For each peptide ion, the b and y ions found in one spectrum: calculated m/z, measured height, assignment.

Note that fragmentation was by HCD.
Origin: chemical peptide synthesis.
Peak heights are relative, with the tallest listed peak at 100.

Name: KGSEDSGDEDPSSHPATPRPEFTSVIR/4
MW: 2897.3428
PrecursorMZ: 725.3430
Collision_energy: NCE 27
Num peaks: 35
175.119 5 y1
186.124 1 b2
402.198 2 b4
490.940 3 y13^3
510.691 1 b10^2
517.225 4 b5
536.627 5 y14^3
559.218 1 b11^2
565.637 2 y15^3
594.648 1 y16^3
601.338 1 y10^2
604.257 1 b6
626.999 100 y17^3
651.862 2 y11^2
661.279 1 b7
665.341 3 y18^3
687.380 2 y12^2
708.355 4 y19^3
714.779 8 b14^2
735.907 75 y13^2
765.705 1 y21^3
776.306 4 b8
794.716 3 y22^3
804.436 6 y14^2
833.058 2 y23^3
847.952 5 y15^2
876.072 1 y24^3
891.468 2 y16^2
905.083 1 y25^3
924.090 4 y26^3
939.995 6 y17^2
948.515 2 y8
997.508 2 y18^2
1020.375 30 b10
1291.492 4 b13

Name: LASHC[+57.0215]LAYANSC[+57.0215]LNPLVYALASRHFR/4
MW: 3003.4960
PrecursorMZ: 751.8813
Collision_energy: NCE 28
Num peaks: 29
175.119 9 y1
185.128 7 b2
377.189 4 b7^2
458.721 6 b8^2
477.274 9 y12^3
494.239 4 b9^2
551.261 5 b10^2
560.804 7 y9^2
569.250 7 b5
594.777 14 b11^2
610.338 9 y10^2
635.337 3 y16^3
666.880 6 y11^2
673.351 2 y17^3
682.334 9 b6
715.407 100 y12^2
753.371 36 b7
772.428 71 y13^2
828.970 54 y14^2
908.986 32 y15^2
916.435 27 b8
952.502 38 y16^2
964.478 5 y25^3
987.472 19 b9
1009.523 27 y17^2
1045.042 9 y18^2
1101.515 4 b10
1188.547 3 b11
1218.634 2 y21^2

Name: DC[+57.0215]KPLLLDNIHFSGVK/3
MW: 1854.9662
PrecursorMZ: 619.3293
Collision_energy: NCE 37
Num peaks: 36
147.113 58 y1
246.181 9 y2
276.065 61 b2
303.203 20 y3
337.685 32 y6^2
390.235 61 y4
394.227 6 y7^2
404.160 6 b3
420.736 1 b7^2
451.248 8 y8^2
478.250 2 b8^2
508.762 9 y9^2
535.271 1 b9^2
537.303 81 y5
565.304 21 y10^2
591.813 1 b10^2
614.297 9 b5
621.846 17 y11^2
660.342 3 b11^2
674.362 100 y6
678.388 9 y12^2
726.914 16 y13^2
727.381 24 b6
787.446 15 y7
790.962 3 y14^2
805.903 1 b14^2
840.465 5 b7
901.489 27 y8
955.492 10 b8
1016.516 47 y9
1069.535 7 b9
1129.600 42 y10
1182.619 3 b10
1242.684 34 y11
1355.768 8 y12
1452.821 2 y13